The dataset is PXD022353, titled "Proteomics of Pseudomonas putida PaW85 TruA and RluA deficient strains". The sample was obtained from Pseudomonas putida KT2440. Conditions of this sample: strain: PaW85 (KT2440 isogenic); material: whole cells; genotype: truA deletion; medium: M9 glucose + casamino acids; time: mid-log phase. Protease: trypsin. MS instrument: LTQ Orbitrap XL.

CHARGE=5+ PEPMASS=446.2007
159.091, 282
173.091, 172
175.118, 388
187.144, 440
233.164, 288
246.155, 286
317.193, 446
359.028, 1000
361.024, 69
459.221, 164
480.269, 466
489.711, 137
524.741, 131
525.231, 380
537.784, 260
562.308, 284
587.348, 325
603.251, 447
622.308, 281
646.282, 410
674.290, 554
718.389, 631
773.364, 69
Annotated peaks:
175.118: y1 +R
622.308: y4 +HYF
459.221: y7^2+ +SAH
524.741: y8^2+ +M
646.282: y11^2+ +GGE
603.251: b5
674.290: b6 +A
773.364: b7 +V
Peptide candidates:
1. MRAEDAVYGGEMSAHHYFR | 90%
Mods: none
Calculated mass: 2225.9735 Da
Precursor error: -2.9 ppm
Explained intensity: 31%
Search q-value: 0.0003
Source protein: phosphomannomutase (cpsG, Q88LZ9)
Observed mass: 2225.967 Da
Order taken from the database: M1-D5, G9-E11, S13-H15, H16-F18